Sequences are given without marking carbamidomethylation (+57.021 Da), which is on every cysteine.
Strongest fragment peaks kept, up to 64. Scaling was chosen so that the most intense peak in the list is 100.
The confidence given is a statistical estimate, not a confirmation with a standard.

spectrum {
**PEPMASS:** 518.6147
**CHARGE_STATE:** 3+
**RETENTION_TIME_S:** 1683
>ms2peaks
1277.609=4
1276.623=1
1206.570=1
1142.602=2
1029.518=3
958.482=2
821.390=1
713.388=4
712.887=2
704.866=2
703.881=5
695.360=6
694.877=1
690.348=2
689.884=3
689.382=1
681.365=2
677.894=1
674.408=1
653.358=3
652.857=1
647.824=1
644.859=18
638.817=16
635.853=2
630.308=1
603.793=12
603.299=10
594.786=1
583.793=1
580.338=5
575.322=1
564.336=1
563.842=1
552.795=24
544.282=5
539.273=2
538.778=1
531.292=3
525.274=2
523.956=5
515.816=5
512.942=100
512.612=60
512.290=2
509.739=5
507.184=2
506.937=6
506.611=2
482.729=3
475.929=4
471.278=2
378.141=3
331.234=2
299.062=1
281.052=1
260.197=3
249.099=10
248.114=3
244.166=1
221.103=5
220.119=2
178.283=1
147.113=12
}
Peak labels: 147.11 y1 | 248.11 b2-H2O | 249.10 b2-NH3 | 260.20 y2 | 331.23 y3 | 378.14 b3-NH3 | 475.93 y12+++ | 482.73 b8-NH3++ | 507.18 b4-NH3 | 512.61 precursor-H2O+++ | 512.94 precursor-NH3+++ | 515.82 y9++ | 538.78 b9-H2O++ | 539.27 b9-NH3++ | 580.34 y10++ | 603.30 b10-H2O++ | 603.79 b10-NH3++ | 635.85 y11-H2O++ | 638.82 b11-H2O++ | 644.86 y11++ | 647.82 b11++ | 674.41 y6 | 695.36 b12-H2O++ | 713.39 y12++ | 1206.57 b10-NH3 | 1276.62 b11-H2O | 1277.61 b11-NH3
Top hit: QHEESLRTIEALK, 0.99
Elemental formula: C66H112N20O23; Theoretical neutral mass: 1552.8209 Da; Share of listed intensity explained: 74%; Cleavages seen: 8 of 12; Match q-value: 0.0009; Observed mass: 1552.822 Da

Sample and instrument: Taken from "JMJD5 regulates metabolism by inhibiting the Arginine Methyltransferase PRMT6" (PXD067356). The study covers Homo sapiens and Mus musculus. Recorded for this sample: genotype: JMJD5 wild type. The enzyme used for digestion was trypsin. The instrument in this experiment was Orbitrap Fusion Lumos; ions were fragmented by HCD.